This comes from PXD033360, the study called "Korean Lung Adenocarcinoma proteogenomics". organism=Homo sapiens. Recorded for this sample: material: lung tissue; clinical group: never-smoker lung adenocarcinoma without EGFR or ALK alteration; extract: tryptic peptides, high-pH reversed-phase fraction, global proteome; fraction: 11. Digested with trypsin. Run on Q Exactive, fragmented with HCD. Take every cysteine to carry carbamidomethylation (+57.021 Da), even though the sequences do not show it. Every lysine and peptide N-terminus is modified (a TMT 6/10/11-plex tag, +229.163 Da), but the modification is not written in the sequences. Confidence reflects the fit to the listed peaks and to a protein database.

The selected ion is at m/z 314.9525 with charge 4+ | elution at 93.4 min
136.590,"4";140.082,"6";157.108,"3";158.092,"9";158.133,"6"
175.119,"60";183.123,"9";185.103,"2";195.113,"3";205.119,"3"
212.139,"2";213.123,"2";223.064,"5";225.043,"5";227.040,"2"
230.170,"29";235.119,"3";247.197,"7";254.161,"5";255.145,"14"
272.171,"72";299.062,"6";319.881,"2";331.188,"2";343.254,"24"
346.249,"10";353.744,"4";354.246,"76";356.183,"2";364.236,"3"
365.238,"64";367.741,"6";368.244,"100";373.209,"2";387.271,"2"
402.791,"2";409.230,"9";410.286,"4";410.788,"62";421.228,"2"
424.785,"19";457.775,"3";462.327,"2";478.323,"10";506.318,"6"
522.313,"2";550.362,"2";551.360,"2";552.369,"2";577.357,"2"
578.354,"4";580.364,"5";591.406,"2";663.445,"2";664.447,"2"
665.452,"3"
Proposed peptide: LRVHLHPR
Reliability: very likely, 95%
Other contenders: nothing close
Formula: C54[13C]4H98N19[15N]O11
Theoretical neutral mass: 1255.7828 Da
Precursor error: -1.6 ppm
Backbone bonds with an ion: 5 of 7
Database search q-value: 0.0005
Cleavage: one end was not made by the enzyme
Order not shown by the fragments: R2-H4
What each peak is:
- 136.590: y2++
- 157.108: y1-H2O+
- 158.092: y1-NH3+
- 175.119: y1+
- 205.119: y3++
- 230.170: cleaved tag
- 235.119: HP internal
- 254.161: y2-H2O+
- 255.145: y2-NH3+
- 272.171: y2+
- 343.254: b1+
- 368.244: b4++
- 409.230: y3+
- 424.785: b5++
- 457.775: y7++
- 506.318: RVHL internal
- 522.313: y4+